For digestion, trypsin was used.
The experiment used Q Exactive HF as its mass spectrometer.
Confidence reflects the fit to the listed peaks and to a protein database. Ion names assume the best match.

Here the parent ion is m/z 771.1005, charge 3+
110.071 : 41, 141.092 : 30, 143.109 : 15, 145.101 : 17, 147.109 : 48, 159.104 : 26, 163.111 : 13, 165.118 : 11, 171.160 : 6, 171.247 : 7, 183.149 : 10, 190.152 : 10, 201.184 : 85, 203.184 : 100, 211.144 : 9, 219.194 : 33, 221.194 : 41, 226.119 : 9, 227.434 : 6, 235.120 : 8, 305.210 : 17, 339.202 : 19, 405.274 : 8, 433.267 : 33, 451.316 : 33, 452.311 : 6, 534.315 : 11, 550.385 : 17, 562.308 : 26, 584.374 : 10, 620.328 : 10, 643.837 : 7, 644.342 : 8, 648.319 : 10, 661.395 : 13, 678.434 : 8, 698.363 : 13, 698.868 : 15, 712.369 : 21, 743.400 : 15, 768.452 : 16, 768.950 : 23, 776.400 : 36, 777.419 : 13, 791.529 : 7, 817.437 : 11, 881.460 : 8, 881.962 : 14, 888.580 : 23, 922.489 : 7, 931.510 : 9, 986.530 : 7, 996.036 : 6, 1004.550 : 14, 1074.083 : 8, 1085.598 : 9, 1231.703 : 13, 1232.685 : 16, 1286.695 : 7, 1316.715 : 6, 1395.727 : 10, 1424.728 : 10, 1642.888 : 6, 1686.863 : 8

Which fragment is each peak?
110.071: imm H; 305.210: tag ion; 339.202: PLQ internal; 405.274: a1; 433.267: b1; 451.316: y1; 534.315: a2; 550.385: y2; 562.308: b2; 643.837: b8^2+; 644.342: b8^2+ 13C; 661.395: b3; 678.434: y3; 712.369: b9^2+; 768.452: y10^2+; 768.950: y10^2+ 13C; 776.400: b4; 791.529: y4; 817.437: b11^2+; 881.460: b12^2+; 881.962: b12^2+ 13C; 888.580: y5; 922.489: b13-17^2+; 931.510: y13-17^2+

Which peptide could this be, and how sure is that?
(itraq8)-QEVDERPQHPLQVK(itraq8) - confident, 99%

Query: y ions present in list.
y1, y2, y3, y4, y5 and y10.

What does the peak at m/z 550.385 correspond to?
m/z 550.385 corresponds to y2, i.e. the last 2 residues (VK), charge 1+.